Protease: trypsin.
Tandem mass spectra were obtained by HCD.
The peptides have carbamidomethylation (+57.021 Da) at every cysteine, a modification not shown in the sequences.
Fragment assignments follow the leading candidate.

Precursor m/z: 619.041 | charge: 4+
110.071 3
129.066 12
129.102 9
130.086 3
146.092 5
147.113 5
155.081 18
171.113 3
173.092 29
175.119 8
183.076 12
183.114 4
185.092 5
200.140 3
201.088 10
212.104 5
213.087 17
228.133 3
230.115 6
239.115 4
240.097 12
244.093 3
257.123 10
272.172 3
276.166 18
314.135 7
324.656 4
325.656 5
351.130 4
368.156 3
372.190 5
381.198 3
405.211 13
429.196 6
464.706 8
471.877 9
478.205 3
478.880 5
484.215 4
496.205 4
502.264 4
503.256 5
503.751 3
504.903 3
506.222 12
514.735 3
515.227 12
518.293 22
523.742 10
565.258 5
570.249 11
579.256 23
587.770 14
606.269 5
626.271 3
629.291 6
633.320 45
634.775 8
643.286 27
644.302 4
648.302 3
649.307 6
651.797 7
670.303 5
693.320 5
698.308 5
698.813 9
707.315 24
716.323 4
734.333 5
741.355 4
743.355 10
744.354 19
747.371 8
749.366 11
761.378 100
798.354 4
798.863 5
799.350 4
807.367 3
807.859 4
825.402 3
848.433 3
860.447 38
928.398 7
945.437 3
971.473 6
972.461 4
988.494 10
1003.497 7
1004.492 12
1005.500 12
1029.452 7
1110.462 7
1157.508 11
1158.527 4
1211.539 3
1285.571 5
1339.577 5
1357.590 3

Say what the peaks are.
m/z 175.119: y1 +R
m/z 276.166: y2 +T
m/z 405.211: y3 +E
m/z 518.293: y4 +L
m/z 633.320: y5 +D
m/z 761.378: y6 +Q
m/z 381.198: y6(2+)
m/z 860.447: y7 +V
m/z 201.088: b2 +EA
m/z 1357.590: b12
m/z 744.354: y6-NH3
m/z 372.190: y6-H2O(2+)
m/z 971.473: y8-NH3
m/z 183.076: b2-H2O
m/z 496.205: b5-H2O
m/z 1110.462: b10-H2O
m/z 606.269: b11-H2O(2+)
m/z 1339.577: b12-H2O
m/z 798.354: b14-H2O(2+)
m/z 173.092: a2
m/z 185.092: internal PD-CO
m/z 200.140: internal QV-CO
m/z 212.104: internal TQ-H2O
m/z 213.087: internal PD
m/z 228.133: internal QV
m/z 230.115: internal TQ
m/z 244.093: internal QD
m/z 257.123: internal QQ
m/z 314.135: internal PDT

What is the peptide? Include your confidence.
EAPDTAEREETQQQVQDLETR
Probability correct: 0.99
Alternative assignments: nothing close

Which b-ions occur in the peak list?
b2 and b12.